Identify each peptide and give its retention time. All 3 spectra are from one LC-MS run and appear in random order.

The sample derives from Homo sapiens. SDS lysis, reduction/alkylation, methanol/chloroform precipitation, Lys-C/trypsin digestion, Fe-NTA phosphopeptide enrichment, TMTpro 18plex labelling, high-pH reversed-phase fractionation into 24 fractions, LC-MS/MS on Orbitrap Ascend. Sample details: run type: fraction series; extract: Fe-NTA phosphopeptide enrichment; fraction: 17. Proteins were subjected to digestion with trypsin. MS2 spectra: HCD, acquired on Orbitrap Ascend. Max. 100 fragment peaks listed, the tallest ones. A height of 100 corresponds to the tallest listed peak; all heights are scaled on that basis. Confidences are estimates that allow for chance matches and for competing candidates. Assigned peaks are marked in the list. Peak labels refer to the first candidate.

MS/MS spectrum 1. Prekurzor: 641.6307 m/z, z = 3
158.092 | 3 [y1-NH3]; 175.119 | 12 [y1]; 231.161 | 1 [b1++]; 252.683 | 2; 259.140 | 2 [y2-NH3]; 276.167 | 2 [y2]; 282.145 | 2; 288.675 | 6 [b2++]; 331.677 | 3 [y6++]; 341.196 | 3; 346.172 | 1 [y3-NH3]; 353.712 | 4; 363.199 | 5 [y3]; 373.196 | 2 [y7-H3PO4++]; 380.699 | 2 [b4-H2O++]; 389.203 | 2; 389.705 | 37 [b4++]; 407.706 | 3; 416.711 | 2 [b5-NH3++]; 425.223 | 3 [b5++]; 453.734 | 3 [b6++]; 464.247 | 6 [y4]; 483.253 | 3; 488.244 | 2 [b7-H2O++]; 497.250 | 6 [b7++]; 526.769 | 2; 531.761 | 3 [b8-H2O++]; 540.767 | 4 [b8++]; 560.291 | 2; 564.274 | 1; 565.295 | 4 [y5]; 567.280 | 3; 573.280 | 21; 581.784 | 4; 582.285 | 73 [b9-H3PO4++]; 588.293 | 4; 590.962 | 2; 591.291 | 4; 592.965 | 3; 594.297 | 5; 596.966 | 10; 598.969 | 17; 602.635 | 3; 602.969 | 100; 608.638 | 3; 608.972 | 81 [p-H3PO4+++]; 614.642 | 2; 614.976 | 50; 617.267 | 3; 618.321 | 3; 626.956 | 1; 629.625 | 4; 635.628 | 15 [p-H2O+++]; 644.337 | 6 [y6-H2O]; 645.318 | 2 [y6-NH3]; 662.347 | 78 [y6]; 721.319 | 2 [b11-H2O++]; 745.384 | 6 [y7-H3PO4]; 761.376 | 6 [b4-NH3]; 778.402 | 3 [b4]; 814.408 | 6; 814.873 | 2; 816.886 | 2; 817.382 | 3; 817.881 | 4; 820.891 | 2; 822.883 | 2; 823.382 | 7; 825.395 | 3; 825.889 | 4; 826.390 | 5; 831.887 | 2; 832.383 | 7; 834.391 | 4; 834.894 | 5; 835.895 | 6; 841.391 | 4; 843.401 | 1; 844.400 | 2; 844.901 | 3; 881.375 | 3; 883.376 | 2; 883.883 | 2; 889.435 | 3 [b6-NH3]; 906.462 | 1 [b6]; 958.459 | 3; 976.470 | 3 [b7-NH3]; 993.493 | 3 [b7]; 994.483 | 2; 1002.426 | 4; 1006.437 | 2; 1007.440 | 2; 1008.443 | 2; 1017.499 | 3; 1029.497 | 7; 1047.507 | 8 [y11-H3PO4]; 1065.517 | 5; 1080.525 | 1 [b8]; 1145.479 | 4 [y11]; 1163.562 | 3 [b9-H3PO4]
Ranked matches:
- [TMTpro]-RDSDAGSST[Phospho]PTTSTR (prob. 99%)
RT: 20.2 min

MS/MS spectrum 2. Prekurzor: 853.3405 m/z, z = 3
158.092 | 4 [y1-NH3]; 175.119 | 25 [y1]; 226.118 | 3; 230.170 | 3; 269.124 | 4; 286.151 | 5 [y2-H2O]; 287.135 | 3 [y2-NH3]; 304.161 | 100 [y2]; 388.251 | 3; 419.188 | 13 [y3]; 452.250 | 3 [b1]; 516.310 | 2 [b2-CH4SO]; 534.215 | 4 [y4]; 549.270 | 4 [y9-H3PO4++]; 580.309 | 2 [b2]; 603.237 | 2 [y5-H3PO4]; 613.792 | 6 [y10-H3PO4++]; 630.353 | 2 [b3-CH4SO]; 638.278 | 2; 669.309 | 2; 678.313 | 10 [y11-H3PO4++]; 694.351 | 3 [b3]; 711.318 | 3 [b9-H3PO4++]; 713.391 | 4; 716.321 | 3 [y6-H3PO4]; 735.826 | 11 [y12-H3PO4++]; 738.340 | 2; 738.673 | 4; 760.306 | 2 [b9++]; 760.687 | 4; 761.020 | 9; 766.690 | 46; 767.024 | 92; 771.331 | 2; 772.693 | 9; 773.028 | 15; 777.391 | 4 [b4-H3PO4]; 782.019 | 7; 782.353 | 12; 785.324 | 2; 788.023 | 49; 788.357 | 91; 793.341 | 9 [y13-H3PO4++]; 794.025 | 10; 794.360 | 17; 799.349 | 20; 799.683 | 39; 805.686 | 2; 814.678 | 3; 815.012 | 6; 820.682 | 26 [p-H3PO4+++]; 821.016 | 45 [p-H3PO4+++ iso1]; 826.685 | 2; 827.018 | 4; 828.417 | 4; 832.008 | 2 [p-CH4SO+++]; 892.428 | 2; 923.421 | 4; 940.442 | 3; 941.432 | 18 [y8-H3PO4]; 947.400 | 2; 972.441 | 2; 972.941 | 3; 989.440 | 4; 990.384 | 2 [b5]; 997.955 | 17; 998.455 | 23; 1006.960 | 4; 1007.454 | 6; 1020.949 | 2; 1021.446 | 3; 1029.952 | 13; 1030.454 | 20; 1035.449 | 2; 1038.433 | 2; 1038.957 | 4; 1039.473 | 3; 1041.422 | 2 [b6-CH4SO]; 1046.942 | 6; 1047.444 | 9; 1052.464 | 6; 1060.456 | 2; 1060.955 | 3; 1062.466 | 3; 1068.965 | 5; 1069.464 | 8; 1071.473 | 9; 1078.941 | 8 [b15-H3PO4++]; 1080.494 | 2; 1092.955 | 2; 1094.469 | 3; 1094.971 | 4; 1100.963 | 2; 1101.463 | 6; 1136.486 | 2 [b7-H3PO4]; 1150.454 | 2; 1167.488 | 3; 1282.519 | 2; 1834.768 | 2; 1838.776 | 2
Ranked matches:
- [TMTpro]-M[Oxidation]QNT[Phospho]DDEERPQLS[Phospho]DDER (prob. 99%)
RT: 29.6 min

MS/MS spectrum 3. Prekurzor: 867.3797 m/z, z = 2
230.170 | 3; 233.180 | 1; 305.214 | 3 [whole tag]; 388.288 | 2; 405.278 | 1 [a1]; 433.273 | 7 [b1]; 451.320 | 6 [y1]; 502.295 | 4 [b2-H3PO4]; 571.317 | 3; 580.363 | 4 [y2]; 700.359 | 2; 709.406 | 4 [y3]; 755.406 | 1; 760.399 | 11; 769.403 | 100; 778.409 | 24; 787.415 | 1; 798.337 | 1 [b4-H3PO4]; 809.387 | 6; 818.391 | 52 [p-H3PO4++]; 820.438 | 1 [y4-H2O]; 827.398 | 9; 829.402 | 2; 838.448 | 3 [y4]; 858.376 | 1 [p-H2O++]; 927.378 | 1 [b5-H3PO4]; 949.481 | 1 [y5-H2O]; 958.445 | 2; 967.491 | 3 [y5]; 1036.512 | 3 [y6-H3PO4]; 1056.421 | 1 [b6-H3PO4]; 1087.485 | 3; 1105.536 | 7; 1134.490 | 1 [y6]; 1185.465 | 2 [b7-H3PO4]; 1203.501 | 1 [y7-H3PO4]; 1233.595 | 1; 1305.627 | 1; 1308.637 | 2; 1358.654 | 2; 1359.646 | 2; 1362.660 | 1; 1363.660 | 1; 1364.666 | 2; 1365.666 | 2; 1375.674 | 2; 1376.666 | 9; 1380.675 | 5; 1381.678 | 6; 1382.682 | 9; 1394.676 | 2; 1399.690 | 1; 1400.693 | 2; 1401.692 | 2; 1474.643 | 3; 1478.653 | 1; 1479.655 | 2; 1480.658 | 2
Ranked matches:
- [TMTpro]-QS[Phospho]S[Phospho]EEEEK[TMTpro] (prob. 99%)
RT: 30.2 min